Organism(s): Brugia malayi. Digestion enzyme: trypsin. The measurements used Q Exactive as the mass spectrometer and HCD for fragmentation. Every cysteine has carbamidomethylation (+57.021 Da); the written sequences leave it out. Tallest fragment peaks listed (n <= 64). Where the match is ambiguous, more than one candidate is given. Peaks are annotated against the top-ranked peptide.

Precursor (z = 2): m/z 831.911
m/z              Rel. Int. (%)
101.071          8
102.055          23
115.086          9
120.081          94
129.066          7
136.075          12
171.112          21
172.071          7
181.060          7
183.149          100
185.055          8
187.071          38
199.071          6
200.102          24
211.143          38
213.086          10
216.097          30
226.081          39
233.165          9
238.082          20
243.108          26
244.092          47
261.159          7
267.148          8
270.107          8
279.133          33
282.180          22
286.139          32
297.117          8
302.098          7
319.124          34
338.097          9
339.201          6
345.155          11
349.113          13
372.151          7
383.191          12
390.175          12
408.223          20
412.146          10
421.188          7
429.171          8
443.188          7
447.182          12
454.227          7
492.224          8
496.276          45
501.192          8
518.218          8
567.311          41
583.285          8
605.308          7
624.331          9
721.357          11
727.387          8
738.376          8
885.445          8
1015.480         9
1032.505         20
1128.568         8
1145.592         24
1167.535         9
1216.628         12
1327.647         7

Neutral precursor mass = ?
1661.807 Da, which is the difference m/z − 1.00728 multiplied by 2.

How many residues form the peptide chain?
Number of residues: 16.

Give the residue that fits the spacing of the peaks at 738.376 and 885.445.
The match is phenylalanine (F): gap 147.069, residue mass 147.068.

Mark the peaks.
101.071: imm. Q
102.055: imm. E
120.081: imm. F
129.066: AG internal
171.112: b2
172.071: GN internal
183.149: PI-CO internal
187.071: y2-H2O
200.102: AQ internal
211.143: PI internal
213.086: DP internal
216.097: NE-CO internal
226.081: NE-H2O internal
233.165: FL-CO internal
243.108: QN internal
244.092: NE internal
261.159: FL internal
270.107: GDP internal
282.180: PIA internal
286.139: b3
302.098: y3-NH3
319.124: y3
339.201: PIAG internal
372.151: QNE internal
383.191: b4
390.175: AGNF internal
408.223: FFL internal
429.171: y4-H2O
443.188: AQNE internal
447.182: y4
496.276: b5
501.192: y5-NH3
518.218: y5
567.311: b6
624.331: b7
721.357: b8-NH3
738.376: b8
885.445: b9
1015.480: b10-NH3
1032.505: b10
1128.568: b11-NH3
1145.592: b11
1167.535: y11
1216.628: b12
1327.647: b13-NH3

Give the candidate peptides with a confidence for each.
1) LGDPIAGNFFLAQNEG, probability 99%

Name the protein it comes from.
Bm7021 (Bm7021, A0A0K0JQL3), residues 156 to 171.

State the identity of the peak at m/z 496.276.
The peak at m/z 496.276 belongs to b5, i.e. the first 5 residues (LGDPI), charge 1+.

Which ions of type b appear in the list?
b2, b3, b4, b5, b6, b7, b8, b9, b10, b11 and b12.

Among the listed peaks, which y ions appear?
y3, y4, y5 and y11.